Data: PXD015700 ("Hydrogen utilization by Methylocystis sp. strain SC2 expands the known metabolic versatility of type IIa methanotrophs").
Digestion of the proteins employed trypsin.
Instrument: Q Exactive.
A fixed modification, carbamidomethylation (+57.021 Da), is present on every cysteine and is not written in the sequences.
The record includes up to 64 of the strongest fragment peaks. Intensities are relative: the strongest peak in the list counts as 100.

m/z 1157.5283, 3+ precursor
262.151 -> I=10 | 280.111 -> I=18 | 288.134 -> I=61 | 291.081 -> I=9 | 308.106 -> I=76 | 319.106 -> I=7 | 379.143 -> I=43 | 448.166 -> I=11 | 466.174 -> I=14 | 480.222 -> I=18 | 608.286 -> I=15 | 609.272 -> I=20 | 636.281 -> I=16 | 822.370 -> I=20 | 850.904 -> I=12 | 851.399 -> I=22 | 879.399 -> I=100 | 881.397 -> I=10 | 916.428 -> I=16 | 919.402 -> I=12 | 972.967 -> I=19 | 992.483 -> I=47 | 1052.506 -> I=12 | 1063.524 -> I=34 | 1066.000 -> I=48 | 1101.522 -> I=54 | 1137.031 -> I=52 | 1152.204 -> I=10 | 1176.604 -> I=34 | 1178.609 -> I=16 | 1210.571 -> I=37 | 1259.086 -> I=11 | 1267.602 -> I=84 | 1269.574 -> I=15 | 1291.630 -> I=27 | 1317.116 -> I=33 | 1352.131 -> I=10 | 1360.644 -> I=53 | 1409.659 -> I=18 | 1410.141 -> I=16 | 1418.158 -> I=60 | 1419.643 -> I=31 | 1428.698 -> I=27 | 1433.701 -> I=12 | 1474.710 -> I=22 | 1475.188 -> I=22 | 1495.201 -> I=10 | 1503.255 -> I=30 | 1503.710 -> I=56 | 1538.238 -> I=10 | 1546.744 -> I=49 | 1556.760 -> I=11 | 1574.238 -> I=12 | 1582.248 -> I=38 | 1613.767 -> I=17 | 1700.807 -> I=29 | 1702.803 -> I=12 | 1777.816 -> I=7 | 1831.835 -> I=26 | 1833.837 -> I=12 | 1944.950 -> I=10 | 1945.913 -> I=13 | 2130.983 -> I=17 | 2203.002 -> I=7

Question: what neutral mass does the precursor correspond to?
That works out to 3469.563 Da: (m/z − 1.00728) × 3.

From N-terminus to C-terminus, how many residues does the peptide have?
Residue count: 34.

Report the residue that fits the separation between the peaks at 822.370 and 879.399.
The match is glycine (G): gap 57.029, residue mass 57.021.

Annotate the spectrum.
| m/z | ion |
|---|---|
| 262.15 | y2 |
| 480.22 | y4 |
| 609.27 | y5 |
| 822.37 | y8 |
| 879.40 | y9 |
| 992.48 | y10 |
| 1063.52 | y11 |
| 1176.60 | y12 |
| 1291.63 | y13 |
| 1428.70 | y14 |
| 1556.76 | y15 |
| 1613.77 | y16 |
| 1700.81 | y17 |
| 850.90 | y17++ |
| 1831.84 | y18 |
| 916.43 | y18++ |
| 1944.95 | y19 |
| 972.97 | y19++ |
| 2130.98 | y21 |
| 1066.00 | y21++ |
| 1101.52 | y22++ |
| 1137.03 | y23++ |
| 1210.57 | y24++ |
| 1267.60 | y25++ |
| 1317.12 | y26++ |
| 1360.64 | y27++ |
| 1418.16 | y28++ |
| 1474.71 | y29++ |
| 1546.74 | y31++ |
| 1582.25 | y32++ |
| 308.11 | b2 |
| 379.14 | b3 |
| 466.17 | b4 |
| 636.28 | b6 |
| 1269.57 | b12 |
| 1259.09 | y25-NH3++ |
| 1352.13 | y27-NH3++ |
| 1409.66 | y28-NH3++ |
| 1538.24 | y31-NH3++ |
| 448.17 | b4-H2O |
| 919.40 | b9-H2O |
| 280.11 | a2 |
| 608.29 | a6 |
| 319.11 | internal-CAS |
| 851.40 | y17++ isotope |

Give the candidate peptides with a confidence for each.
FCASGLDSVNFAAGEIMSGQHDLAIGGGVESMSR
Conf.: 99%

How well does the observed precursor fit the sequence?
The error is -2.0 ppm, given a calculated m/z of 1157.5306.